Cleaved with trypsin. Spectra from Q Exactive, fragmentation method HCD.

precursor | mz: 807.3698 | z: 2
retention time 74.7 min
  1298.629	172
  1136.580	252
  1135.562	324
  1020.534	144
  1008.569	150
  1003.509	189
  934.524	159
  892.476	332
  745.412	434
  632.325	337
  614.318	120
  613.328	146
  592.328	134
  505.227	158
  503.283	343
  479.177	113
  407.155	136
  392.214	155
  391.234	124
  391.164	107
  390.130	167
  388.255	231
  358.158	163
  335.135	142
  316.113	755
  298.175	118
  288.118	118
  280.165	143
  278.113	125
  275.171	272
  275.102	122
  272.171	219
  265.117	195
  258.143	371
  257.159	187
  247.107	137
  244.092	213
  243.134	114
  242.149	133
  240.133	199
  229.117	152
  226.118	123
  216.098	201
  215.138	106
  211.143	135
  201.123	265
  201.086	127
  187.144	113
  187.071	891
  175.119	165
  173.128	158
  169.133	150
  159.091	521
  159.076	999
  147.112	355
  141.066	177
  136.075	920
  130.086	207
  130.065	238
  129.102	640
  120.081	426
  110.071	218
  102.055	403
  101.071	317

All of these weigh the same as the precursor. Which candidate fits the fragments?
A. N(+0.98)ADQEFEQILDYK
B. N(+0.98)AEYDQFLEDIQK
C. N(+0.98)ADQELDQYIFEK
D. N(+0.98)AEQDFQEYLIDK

Option B: N(+0.98)AEYDQFLEDIQK. Counting the matched b and y ions gives 2 for A, 13 for B, 2 for C and 4 for D.

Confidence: 98%
Fragment ions: y1 at 147.112; y2 at 275.171; y3 at 388.255; y4 at 503.283; y5 at 632.325; y6 at 745.412; y7 at 892.476; y8 at 1020.534; y9 at 1135.562; y10 at 1298.629; b2 at 187.071; b3 at 316.113; b4 at 479.177; y1-18 at 129.102; y1-17 at 130.086; y2-18 at 257.159; y2-17 at 258.143; y5-18 at 614.318; y8-17 at 1003.509; a2 at 159.076; a3 at 288.118; internal AE at 201.086; internal DI-28 at 201.123; internal LE-28 at 215.138; internal DQ-28 at 216.098; internal DI at 229.117; internal IQ at 242.149; internal LE at 243.134; internal DQ at 244.092; internal LED at 358.158; internal DQF at 391.164; internal YDQ at 407.155; internal FLED at 505.227; Imm-Q at 101.071; Imm-E at 102.055; Imm-F at 120.081; Imm-Y at 136.075